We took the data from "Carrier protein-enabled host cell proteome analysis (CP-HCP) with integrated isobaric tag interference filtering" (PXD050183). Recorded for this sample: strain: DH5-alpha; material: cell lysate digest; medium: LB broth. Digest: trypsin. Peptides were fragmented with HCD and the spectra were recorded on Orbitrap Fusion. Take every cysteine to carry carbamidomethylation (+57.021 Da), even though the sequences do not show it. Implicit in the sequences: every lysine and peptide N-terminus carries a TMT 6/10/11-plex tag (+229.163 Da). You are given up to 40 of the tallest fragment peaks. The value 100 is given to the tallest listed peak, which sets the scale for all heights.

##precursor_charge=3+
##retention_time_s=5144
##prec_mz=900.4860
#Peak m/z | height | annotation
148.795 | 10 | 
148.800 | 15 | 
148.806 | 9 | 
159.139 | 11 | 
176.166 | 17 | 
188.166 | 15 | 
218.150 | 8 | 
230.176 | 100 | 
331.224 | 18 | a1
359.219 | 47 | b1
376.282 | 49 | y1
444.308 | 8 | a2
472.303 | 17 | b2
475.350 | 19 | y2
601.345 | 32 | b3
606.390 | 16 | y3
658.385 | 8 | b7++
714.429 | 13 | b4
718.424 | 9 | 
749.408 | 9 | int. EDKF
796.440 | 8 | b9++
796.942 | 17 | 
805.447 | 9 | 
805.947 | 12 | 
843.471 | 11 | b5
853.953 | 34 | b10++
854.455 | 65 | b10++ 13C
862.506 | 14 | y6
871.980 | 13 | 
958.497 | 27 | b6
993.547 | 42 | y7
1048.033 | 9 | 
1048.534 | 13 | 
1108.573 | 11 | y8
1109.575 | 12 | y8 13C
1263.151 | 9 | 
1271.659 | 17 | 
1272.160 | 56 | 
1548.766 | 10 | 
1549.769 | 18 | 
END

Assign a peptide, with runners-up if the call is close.
EIELEDKFEN(deam)MGAQMVK
Conf.: 0.99

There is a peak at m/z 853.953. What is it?
mz=853.953; ion=b10++; description=the first 10 residues (EIELEDKFEN), charge 2+